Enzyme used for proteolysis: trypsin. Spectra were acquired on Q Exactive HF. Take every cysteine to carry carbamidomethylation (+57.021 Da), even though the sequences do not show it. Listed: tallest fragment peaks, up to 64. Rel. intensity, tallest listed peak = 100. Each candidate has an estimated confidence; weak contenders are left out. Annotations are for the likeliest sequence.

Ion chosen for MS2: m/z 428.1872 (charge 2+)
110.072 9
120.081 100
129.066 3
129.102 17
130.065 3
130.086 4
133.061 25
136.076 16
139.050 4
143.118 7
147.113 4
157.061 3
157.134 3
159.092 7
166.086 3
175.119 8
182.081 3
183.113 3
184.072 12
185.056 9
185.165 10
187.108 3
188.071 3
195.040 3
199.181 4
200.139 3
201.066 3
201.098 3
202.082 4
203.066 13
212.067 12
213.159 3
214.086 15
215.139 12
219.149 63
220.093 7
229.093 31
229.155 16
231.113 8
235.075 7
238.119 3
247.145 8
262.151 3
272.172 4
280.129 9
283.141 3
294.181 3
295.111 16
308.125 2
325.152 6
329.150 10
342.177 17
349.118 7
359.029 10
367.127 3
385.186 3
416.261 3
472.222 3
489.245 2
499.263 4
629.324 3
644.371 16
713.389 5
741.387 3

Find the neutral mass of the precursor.
Computed: 854.360 Da. Method: (m/z − 1.00728) × 2.

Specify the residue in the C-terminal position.
Asparagine (N).

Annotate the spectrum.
[(120.081, "immonium F"), (133.061, "y1"), (201.098, "a2"), (202.082, "y2-H2O"), (203.066, "y2-NH3"), (212.067, "b2-NH3"), (220.093, "y2"), (229.093, "b2"), (325.152, "b3-NH3"), (342.177, "b3"), (349.118, "y3-H2O"), (367.127, "y3"), (472.222, "b4-NH3"), (489.245, "b4")]

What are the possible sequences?
#1 NNIFM(ox)SN (0.99)